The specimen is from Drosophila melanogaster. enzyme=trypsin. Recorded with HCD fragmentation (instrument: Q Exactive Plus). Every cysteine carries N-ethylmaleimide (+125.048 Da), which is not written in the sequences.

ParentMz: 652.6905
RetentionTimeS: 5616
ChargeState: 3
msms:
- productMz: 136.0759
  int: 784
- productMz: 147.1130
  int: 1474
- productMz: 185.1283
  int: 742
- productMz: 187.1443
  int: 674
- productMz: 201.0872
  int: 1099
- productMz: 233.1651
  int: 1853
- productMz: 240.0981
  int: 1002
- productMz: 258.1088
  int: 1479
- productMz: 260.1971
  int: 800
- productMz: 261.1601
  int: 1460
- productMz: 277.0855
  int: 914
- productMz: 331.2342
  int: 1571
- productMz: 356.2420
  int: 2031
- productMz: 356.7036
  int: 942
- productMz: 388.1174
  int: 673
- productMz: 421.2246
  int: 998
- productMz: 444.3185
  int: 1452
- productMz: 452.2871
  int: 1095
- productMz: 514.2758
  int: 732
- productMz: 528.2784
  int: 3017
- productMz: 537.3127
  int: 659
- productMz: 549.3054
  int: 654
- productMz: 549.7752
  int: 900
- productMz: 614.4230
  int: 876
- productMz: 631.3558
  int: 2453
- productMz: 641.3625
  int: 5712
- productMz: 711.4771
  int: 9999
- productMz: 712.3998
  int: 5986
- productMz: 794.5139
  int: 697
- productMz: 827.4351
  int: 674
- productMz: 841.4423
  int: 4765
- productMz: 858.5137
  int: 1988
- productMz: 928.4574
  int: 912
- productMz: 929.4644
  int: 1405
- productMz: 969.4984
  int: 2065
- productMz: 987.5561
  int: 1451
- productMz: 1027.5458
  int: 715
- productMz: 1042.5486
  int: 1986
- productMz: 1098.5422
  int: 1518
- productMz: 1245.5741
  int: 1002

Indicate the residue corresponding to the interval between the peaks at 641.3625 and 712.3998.
Gap 71.0373: alanine (A), residue mass 71.0371.

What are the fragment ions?
147.1130 y1 +K, 260.1971 y2 +L, 331.2342 y3 +A, 444.3185 y4 +I, 614.4230 y6 +GI, 711.4771 y7 +P, 356.2420 y7++, 858.5137 y8 +M[+15.9949], 987.5561 y9 +E, 528.2784 b4, 641.3625 b5 +I, 712.3998 b6 +A, 356.7036 b6++, 841.4423 b7 +E, 421.2246 b7++, 969.4984 b8 +Q, 1098.5422 b9 +E, 549.7752 b9++, 1245.5741 b10 +M[+15.9949], 794.5139 y8-CH4SO, 549.3054 y10-H2O++, 827.4351 y15-NH3++, 631.3558 precursor-CH4SO+++, 185.1283 IA internal, 201.0872 AE internal, 240.0981 EQ-H2O internal, 258.1088 EQ internal, 277.0855 EM[+15.9949] internal, 452.2871 PGIIA internal

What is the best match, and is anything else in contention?
REIEIAEQEM[+15.9949]PGIIALK (99%)